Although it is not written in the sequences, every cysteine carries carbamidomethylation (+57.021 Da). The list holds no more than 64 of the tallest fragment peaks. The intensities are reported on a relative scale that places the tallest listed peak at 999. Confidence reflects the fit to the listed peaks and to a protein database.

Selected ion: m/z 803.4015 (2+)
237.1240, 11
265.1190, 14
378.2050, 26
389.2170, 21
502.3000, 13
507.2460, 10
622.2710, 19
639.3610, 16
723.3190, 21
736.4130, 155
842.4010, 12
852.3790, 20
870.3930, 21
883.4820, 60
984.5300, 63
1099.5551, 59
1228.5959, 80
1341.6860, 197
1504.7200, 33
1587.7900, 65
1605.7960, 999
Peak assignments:
- 389.2170: y3
- 502.3000: y4
- 639.3610: y5
- 736.4130: y6
- 883.4820: y7
- 984.5300: y8
- 1099.5551: y9
- 1228.5959: y10
- 1341.6860: y11
- 265.1190: b2
- 378.2050: b3
- 507.2460: b4
- 622.2710: b5
- 723.3190: b6
- 870.3930: b7
- 852.3790: b7-H2O
- 237.1240: a2
- 842.4010: a7
- 1605.7960: parent
Leading candidate: TYLEDTFPHLVDR
Confidence: 0.99
Measured neutral mass: 1604.788 Da; Order not fixed by the main ion series: T1-Y2, V11-R13

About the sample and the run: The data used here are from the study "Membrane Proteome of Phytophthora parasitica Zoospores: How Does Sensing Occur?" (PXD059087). This sample is of Phytophthora nicotianae origin. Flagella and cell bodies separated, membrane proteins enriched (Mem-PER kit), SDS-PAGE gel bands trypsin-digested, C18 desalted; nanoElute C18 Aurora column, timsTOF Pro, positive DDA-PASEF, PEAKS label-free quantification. The sample: material: zoospore flagella membrane fraction; time: zoospore stage; medium: V8 liquid medium, then 2% water agar for 7 days, zoospores released in water; extract: membrane-enriched (Mem-PER), SDS-PAGE gel band in-gel tryptic digest. The digesting enzyme was trypsin. MS/MS acquired on timsTOF Pro.